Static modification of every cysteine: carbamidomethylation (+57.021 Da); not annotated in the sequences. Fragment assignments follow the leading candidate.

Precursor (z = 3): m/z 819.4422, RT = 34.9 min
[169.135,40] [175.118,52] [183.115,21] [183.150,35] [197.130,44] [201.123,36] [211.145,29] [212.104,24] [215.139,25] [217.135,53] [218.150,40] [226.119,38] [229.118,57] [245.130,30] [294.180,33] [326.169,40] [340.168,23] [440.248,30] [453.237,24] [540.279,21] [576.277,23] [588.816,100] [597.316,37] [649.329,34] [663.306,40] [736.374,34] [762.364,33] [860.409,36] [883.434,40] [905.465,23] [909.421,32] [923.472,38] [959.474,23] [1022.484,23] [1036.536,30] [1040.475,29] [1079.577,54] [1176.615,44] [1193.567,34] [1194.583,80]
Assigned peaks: 218.150: y2 +AK | 736.374: y8 | 1079.577: y11 +PVF | 1176.615: y12 +P | 588.816: y12++ | 211.145: b2 +LP | 440.248: b4 +QT | 923.472: b9 | 201.123: y2-NH3 | 905.465: b9-H2O | 183.150: a2 | 294.180: int PPV | 326.169: int PLD
Peptide call: LPQTPLDTGIPFPPVFSSSSAVAK
P(correct): 90%
Modified residues: none | Chemical formula: C114H178N26O34 | Precursor error: +2.0 ppm | Share of listed intensity explained: 36% | Cleavages seen: 7 of 23 | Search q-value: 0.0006 | Source protein: Lysine-specific demethylase 3B (Kdm3b, Q6ZPY7) | Protein's organism: Mus musculus | Measured neutral mass: 2455.305 Da | Order not fixed by the main ion series: L1-P2, Q3-T4, P5-G9, I10-F12, P14-F16, S17-V22, A23-K24

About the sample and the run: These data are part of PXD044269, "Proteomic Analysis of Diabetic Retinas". Source organism: Mus musculus. The study asks how diabetes changes the retinal proteome and O-glycoproteome in mice. Retinas from streptozotocin-induced diabetic and vehicle-treated control mice were taken 12 weeks after injection and analysed by global GeLC-MS/MS proteomics, with a separate O-glycan enriched workflow. Sample conditions: strain: C57BL/6J; material: retina; extract: global proteome (no glycan enrichment). Digestion: trypsin. Run on LTQ Orbitrap Velos, fragmented with HCD.